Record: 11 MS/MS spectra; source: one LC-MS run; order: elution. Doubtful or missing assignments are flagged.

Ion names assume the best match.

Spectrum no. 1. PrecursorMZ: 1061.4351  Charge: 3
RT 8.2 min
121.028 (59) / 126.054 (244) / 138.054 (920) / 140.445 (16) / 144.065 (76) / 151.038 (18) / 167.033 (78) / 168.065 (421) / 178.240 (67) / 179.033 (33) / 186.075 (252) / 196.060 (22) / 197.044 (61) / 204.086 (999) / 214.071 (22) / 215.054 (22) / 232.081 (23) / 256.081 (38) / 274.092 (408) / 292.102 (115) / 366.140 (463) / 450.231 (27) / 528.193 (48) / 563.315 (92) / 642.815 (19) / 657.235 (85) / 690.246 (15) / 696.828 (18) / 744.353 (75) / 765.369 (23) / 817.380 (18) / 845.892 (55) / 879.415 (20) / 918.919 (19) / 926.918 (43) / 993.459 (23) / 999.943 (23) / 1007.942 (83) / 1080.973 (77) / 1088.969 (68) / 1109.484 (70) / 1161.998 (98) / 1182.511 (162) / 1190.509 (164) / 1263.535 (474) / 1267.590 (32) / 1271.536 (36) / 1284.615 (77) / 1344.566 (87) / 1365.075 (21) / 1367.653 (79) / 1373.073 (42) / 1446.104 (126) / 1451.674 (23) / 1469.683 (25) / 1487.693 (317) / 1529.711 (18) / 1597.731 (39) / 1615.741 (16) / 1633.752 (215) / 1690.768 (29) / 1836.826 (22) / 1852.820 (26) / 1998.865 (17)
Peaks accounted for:
138.05: ox HexNAc fragment
144.07: ox HexNAc fragment
168.07: ox HexNAc-2H2O
186.08: ox HexNAc-H2O
204.09: ox HexNAc
274.09: ox NeuAc-H2O
292.10: ox NeuAc
366.14: ox HexHexNAc
450.23: y4
528.19: ox Hex2HexNAc
563.32: y5
642.82: Y0²⁺
657.24: ox HexHexNAcNeuAc
744.35: Y1²⁺
765.37: y7
817.38: b7-H2O
845.89: Y2²⁺
879.42: y8
918.92: Y2+Fuc²⁺
926.92: Y3²⁺
993.46: y9
1007.94: Y4²⁺
1088.97: Y5²⁺
1284.62: Y0
1487.69: Y1
1633.75: Y1+Fuc
1690.77: Y2
1836.83: Y2+Fuc
1852.82: Y3
Match: YKN[Glycan:HexNAc4Hex4Fuc1NeuAc1]NSDISSTR (confidence 90%)
Calculated monoisotopic mass: 3181.2927 Da; Precursor error: -2.9 ppm; Intensity explained: 68%; Bonds covered: 5 of 10; From protein: Immunoglobulin heavy constant mu (IGHM, P01871)

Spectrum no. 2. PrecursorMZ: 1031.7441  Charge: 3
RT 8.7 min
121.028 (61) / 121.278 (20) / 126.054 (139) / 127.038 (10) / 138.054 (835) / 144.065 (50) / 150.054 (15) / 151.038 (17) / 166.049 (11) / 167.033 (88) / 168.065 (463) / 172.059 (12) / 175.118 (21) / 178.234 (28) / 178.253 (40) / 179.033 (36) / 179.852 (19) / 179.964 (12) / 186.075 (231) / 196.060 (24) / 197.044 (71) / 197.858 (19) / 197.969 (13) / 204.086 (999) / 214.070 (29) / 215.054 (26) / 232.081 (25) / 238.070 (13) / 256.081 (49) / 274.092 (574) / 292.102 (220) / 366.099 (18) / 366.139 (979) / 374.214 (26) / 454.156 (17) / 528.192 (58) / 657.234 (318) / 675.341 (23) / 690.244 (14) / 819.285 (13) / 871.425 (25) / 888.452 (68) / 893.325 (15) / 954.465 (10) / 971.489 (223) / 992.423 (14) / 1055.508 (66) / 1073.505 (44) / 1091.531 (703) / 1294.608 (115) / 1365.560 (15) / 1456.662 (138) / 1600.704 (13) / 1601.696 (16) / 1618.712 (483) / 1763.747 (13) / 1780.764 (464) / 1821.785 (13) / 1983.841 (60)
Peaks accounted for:
138.05: ox HexNAc fragment
144.07: ox HexNAc fragment
168.07: ox HexNAc-2H2O
175.12: y1
186.08: ox HexNAc-H2O
204.09: ox HexNAc
274.09: ox NeuAc-H2O
292.10: ox NeuAc
366.14: ox HexHexNAc
374.21: y3
528.19: ox Hex2HexNAc
657.23: ox HexHexNAcNeuAc
675.34: y6
888.45: Y0
1091.53: Y1
1294.61: Y2
1456.66: Y3
1618.71: Y4
1780.76: Y5
Match: N[Glycan:HexNAc4Hex5NeuAc2]VTAEQAR (confidence 90%)
Calculated monoisotopic mass: 3092.2185 Da; Precursor error: -2.6 ppm; Intensity explained: 83%; Bonds covered: 3 of 7; From protein: Coagulation factor XII (F12, P00748)

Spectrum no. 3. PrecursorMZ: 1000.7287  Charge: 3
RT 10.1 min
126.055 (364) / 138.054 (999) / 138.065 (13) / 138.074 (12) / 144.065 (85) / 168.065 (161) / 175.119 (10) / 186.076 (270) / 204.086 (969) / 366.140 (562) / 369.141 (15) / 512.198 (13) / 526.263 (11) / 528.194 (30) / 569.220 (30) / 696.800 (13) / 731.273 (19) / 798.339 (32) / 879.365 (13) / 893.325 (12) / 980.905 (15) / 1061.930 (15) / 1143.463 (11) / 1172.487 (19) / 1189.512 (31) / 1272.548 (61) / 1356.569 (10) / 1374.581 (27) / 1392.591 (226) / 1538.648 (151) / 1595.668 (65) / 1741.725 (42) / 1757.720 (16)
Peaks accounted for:
138.05: ox HexNAc fragment
144.07: ox HexNAc fragment
168.07: ox HexNAc-2H2O
175.12: y1
186.08: ox HexNAc-H2O
204.09: ox HexNAc
366.14: ox HexHexNAc
369.14: b3-H2O
512.20: ox HexHexNAcFuc
526.26: y4
528.19: ox Hex2HexNAc
696.80: Y1²⁺
798.34: Y2²⁺
879.37: Y3²⁺
1189.51: Y0
1392.59: Y1
1538.65: Y1+Fuc
1595.67: Y2
1741.73: Y2+Fuc
1757.72: Y3
Match: EEQYN[Glycan:HexNAc5Hex4Fuc1]STYR isolated at M+1 (confidence 90%)
Calculated monoisotopic mass: 2998.1708 Da; Intensity explained: 86%; Bonds covered: 2 of 8

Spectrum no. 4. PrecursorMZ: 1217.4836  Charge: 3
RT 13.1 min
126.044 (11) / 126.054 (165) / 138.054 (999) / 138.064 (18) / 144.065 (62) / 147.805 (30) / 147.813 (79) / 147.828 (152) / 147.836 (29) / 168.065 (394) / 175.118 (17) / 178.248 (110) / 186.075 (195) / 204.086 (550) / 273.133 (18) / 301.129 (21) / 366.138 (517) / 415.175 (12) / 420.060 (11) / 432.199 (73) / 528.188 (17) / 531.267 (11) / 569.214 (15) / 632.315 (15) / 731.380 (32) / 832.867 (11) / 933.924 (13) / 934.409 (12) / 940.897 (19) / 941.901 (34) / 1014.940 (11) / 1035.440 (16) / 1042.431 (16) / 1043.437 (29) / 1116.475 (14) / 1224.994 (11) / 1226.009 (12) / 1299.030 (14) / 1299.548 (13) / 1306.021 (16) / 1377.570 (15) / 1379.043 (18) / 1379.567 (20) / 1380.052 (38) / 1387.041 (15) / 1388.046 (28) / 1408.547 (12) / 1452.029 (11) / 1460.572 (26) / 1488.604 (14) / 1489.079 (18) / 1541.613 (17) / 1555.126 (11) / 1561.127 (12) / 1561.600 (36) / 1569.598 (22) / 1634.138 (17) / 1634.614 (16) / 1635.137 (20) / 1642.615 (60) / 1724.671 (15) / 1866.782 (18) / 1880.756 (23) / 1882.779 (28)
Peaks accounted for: nothing assigned
Match: no peptide assigned

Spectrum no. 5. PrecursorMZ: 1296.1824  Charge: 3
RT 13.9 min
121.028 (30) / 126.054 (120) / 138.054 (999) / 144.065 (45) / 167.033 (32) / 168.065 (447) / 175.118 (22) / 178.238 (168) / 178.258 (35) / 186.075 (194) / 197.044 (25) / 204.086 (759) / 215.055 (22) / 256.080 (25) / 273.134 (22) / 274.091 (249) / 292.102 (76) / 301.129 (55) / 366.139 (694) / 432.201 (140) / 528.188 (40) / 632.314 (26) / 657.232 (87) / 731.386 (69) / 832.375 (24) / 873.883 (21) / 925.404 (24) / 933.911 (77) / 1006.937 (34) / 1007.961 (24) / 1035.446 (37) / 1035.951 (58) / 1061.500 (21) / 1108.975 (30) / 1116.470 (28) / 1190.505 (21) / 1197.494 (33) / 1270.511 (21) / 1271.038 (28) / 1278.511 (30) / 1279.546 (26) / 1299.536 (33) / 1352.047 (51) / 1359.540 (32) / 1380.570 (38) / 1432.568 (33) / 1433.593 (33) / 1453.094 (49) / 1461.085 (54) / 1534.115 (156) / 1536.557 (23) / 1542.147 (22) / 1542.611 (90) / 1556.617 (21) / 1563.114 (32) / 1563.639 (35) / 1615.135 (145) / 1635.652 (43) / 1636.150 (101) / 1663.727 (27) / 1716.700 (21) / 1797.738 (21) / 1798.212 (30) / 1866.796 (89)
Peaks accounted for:
138.05: ox HexNAc fragment
144.07: ox HexNAc fragment
168.07: ox HexNAc-2H2O
175.12: y1
186.08: ox HexNAc-H2O
204.09: ox HexNAc
273.13: a2
274.09: ox NeuAc-H2O
292.10: ox NeuAc
301.13: b2
366.14: ox HexHexNAc
432.20: y3
528.19: ox Hex2HexNAc
632.31: y5
657.23: ox HexHexNAcNeuAc
731.39: y6
832.38: Y0²⁺
933.91: Y1²⁺
1006.94: Y1+Fuc²⁺
1035.45: Y2²⁺
1035.95: Y2²⁺+i
1061.50: y9
1197.49: Y4²⁺
1663.73: Y0
Match: HYTN[Glycan:HexNAc4Hex6Fuc1NeuAc1]SSQDVTVPC[Carbamidomethyl]R isolated at M+1 (confidence 90%)
Calculated monoisotopic mass: 3884.5298 Da; Intensity explained: 69%; Bonds covered: 6 of 13

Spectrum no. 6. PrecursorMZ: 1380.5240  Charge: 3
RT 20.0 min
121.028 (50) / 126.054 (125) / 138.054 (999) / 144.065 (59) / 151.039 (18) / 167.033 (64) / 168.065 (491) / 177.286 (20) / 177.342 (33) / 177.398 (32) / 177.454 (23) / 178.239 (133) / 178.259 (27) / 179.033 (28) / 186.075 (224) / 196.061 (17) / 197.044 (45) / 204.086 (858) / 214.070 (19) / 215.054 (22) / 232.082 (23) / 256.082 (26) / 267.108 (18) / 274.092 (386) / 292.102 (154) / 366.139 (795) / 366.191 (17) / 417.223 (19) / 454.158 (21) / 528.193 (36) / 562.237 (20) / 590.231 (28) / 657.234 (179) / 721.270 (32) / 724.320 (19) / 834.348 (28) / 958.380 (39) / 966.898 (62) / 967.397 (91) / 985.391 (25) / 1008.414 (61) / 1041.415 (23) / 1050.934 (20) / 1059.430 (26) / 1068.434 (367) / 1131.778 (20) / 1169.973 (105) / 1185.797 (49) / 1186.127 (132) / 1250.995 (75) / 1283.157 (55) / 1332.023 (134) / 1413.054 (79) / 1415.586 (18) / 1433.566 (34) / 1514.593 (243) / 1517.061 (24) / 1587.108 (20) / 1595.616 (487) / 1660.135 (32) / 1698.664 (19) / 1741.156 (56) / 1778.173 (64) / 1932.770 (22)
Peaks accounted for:
138.05: ox HexNAc fragment
144.07: ox HexNAc fragment
168.07: ox HexNAc-2H2O
186.08: ox HexNAc-H2O
204.09: ox HexNAc
267.11: b2
274.09: ox NeuAc-H2O
292.10: ox NeuAc
366.14: ox HexHexNAc
417.22: y4
528.19: ox Hex2HexNAc
562.24: a5
590.23: b5
657.23: ox HexHexNAcNeuAc
721.27: b6
724.32: y6
834.35: b7
966.90: Y0²⁺
967.40: y8-H2O
985.39: y8
1068.43: Y1²⁺
1169.97: Y2²⁺
1251.00: Y3²⁺
1332.02: Y4²⁺
1413.05: Y5²⁺
1932.77: Y0
Match: HEEGHMLN[Glycan:HexNAc4Hex5NeuAc2]C[Carbamidomethyl]TC[Carbamidomethyl]FGQGR isolated at M+2 (confidence 90%)
Calculated monoisotopic mass: 4136.5550 Da; Intensity explained: 71%; Bonds covered: 7 of 15; From protein: Fibronectin (FN1, P02751)

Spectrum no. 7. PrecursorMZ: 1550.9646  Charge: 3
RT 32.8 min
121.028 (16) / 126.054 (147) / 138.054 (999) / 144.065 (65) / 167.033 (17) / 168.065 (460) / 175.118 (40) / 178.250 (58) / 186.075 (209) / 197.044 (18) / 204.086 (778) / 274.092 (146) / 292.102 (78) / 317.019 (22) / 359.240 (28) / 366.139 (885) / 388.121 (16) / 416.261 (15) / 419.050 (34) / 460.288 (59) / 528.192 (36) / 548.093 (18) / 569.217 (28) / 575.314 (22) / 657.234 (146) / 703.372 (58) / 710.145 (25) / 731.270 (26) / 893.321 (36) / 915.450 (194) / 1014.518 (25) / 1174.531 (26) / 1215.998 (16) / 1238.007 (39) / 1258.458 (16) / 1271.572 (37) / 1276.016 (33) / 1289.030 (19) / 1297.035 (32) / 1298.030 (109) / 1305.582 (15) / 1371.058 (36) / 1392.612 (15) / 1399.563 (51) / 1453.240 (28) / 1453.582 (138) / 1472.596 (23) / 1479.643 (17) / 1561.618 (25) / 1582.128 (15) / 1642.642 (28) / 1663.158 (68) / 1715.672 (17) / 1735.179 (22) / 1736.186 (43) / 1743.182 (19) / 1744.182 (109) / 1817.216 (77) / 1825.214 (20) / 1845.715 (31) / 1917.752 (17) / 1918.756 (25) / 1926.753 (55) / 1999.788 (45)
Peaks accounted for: nothing assigned
Match: none found

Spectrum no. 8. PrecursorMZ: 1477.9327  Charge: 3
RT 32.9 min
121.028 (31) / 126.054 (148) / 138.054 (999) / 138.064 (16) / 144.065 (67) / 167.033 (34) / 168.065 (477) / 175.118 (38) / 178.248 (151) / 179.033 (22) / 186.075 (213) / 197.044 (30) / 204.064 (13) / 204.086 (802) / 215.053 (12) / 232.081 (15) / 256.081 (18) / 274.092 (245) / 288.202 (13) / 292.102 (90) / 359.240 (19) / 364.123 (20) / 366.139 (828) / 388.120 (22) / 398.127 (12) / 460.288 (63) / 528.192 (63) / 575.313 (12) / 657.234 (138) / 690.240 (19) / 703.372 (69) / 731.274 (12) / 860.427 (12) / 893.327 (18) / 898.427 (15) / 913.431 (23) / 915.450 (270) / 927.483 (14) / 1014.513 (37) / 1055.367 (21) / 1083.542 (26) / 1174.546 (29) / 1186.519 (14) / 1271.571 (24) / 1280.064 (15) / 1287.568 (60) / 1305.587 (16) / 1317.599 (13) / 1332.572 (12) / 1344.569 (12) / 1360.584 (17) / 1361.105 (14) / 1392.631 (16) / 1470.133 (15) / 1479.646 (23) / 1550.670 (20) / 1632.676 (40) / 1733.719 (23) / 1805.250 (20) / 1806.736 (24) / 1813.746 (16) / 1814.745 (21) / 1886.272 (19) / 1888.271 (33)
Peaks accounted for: nothing assigned
Match: none found

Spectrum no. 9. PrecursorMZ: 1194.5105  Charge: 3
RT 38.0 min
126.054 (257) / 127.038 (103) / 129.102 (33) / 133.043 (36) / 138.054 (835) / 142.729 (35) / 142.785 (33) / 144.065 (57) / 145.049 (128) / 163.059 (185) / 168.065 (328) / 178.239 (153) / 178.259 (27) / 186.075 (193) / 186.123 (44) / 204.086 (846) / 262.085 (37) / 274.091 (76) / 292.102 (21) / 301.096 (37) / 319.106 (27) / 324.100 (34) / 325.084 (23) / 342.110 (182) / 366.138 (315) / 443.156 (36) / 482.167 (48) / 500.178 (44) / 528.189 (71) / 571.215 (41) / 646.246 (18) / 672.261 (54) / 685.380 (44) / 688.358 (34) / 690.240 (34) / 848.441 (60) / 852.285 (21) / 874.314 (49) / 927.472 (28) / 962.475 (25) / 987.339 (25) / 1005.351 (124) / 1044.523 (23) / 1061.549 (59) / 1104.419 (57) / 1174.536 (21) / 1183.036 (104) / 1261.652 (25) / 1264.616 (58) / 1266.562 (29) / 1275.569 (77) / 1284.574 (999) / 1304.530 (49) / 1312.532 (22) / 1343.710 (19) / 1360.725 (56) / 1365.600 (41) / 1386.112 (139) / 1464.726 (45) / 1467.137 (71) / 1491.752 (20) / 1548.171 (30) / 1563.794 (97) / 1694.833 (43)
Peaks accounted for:
133.04: imm C(cam)
138.05: ox HexNAc fragment
144.07: ox HexNAc fragment
168.07: ox HexNAc-2H2O
186.08: ox HexNAc-H2O
186.12: GK internal
204.09: ox HexNAc
301.10: GTC[Carbamidomethyl]-H2O internal
319.11: GTC[Carbamidomethyl] internal
324.10: y2-H2O
342.11: y2
366.14: ox HexHexNAc
443.16: y3
482.17: y4-H2O
500.18: y4
528.19: ox Hex2HexNAc
571.22: y5
672.26: y6
685.38: b7
688.36: PTLYNV internal
848.44: b8
874.31: y8
962.48: b9
987.34: y9-H2O
1005.35: y9
1044.52: b10-NH3
1061.55: b10
1104.42: y10
1183.04: Y0²⁺
1284.57: Y1²⁺
1304.53: y12
1343.71: b13-NH3
1360.73: b13
1386.11: Y2²⁺
1467.14: Y3²⁺
1548.17: Y4²⁺
Match: STGKPTLYNVSLVMSDTAGTC[Carbamidomethyl]Y with an N-glycan of about 1216 Da, composition not settled (confidence 90%)

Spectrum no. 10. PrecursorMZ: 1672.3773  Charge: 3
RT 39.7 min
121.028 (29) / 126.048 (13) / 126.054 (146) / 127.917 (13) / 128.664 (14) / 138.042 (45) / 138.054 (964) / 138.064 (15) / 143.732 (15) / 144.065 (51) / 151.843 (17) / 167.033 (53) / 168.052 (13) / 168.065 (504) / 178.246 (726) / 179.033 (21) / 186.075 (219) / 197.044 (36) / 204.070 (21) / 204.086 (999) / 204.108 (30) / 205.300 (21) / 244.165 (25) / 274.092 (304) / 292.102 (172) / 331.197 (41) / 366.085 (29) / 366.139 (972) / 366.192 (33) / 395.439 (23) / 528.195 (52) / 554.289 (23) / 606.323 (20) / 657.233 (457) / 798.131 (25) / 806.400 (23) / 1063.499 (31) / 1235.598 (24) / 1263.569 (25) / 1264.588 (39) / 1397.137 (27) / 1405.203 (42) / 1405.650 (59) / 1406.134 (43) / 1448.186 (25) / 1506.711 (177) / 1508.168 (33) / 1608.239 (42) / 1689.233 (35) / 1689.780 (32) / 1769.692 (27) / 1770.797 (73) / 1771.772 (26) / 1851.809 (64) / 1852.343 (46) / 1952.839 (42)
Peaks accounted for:
138.05: ox HexNAc fragment
144.07: ox HexNAc fragment
168.07: ox HexNAc-2H2O
186.08: ox HexNAc-H2O
204.09: ox HexNAc
244.17: y2
274.09: ox NeuAc-H2O
292.10: ox NeuAc
331.20: y3
366.14: ox HexHexNAc
528.20: ox Hex2HexNAc
554.29: b5
606.32: y5
657.23: ox HexHexNAcNeuAc
806.40: y7
1063.50: y9
1263.57: y11
1506.71: Y1²⁺
1608.24: Y2²⁺
Match: LPTQN[Glycan:HexNAc4Hex5NeuAc2]ITFQTESSVAEQEAEFQSPK isolated at M+1 (confidence 90%)
Calculated monoisotopic mass: 5013.1178 Da; Intensity explained: 72%; Bonds covered: 7 of 24; From protein: Inter-alpha-trypsin inhibitor heavy chain H4 (ITIH4, Q14624)

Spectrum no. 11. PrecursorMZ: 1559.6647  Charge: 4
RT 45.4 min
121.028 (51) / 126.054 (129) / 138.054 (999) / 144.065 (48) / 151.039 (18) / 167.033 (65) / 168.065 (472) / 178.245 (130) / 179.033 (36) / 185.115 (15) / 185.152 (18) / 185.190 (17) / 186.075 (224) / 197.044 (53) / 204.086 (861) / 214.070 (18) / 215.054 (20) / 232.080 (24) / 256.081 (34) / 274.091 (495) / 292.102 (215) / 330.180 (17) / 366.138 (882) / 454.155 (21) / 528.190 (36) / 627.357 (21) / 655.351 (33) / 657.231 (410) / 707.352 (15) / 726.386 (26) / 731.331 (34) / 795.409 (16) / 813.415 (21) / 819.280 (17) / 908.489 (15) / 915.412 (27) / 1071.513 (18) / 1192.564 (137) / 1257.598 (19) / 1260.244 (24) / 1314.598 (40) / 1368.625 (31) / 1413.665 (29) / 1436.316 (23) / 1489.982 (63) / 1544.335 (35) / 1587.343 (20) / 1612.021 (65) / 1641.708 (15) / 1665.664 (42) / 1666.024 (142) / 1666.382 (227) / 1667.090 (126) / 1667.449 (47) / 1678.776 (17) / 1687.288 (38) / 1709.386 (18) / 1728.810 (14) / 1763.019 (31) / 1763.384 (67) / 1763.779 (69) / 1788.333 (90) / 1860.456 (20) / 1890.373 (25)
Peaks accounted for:
138.05: ox HexNAc fragment
144.07: ox HexNAc fragment
168.07: ox HexNAc-2H2O
186.08: ox HexNAc-H2O
204.09: ox HexNAc
274.09: ox NeuAc-H2O
292.10: ox NeuAc
330.18: b3-H2O
366.14: ox HexHexNAc
528.19: ox Hex2HexNAc
627.36: a6
655.35: b6
657.23: ox HexHexNAcNeuAc
707.35: y12²⁺
726.39: b7
731.33: y6
795.41: b8-H2O
813.42: b8
908.49: b9-H2O
915.41: y8
1071.51: y9
1192.56: Y1³⁺
1257.60: y10
1260.24: Y2³⁺
1788.33: Y1²⁺
Match: FSLLGHASISC[Carbamidomethyl]TVEN[Glycan:HexNAc5Hex6NeuAc3]ETIGVWRPSPPTC[Carbamidomethyl]EK isolated at M+2 (confidence 90%)
Calculated monoisotopic mass: 6232.6279 Da; Intensity explained: 73%; Bonds covered: 8 of 29; From protein: C4b-binding protein alpha chain (C4BPA, P04003)

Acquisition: Sample source (organism): Homo sapiens. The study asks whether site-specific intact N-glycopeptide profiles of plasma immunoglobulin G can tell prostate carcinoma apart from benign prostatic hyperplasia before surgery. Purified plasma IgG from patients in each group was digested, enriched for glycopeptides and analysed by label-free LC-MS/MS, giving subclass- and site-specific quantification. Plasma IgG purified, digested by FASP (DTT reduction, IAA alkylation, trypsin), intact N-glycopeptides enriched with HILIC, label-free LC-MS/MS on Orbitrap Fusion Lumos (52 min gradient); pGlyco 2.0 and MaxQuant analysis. Sample conditions: material: blood plasma, purified IgG; clinical group: prostate carcinoma; extract: HILIC N-glycopeptide enrichment. Proteins were digested with trypsin. Instrument used: Orbitrap Fusion Lumos. Fragmentation used: HCD.